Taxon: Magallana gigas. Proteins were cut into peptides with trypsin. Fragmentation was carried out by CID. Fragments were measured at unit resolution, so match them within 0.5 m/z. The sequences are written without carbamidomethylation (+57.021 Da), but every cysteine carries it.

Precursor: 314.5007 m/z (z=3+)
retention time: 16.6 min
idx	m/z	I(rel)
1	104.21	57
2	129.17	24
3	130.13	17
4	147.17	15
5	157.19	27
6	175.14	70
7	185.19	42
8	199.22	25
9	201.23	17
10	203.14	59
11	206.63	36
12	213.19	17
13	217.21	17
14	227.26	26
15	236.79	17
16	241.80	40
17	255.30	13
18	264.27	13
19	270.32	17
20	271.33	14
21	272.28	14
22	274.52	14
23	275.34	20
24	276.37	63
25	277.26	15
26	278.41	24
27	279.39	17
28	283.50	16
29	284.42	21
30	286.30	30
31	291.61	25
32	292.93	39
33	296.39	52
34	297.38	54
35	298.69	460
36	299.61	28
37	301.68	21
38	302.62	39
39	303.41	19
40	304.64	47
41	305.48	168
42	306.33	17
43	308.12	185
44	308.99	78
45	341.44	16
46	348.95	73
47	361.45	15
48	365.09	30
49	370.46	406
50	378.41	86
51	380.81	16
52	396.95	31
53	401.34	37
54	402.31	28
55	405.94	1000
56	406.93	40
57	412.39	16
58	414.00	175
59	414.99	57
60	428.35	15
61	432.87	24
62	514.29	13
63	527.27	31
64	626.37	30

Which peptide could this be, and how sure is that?
MAIVDHQK
Assignment confidence: almost certain, 99%

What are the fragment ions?
405.94  y7++
370.46  y6++
305.48  y5-NH3++
175.14  a2+
203.14  b2+
527.27  y4+
626.37  y5+

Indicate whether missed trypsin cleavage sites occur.
Count: 0.

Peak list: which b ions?
b2.

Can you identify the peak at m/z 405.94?
m/z 405.94: y7++, the last 7 residues (AIVDHQK), charge 2+.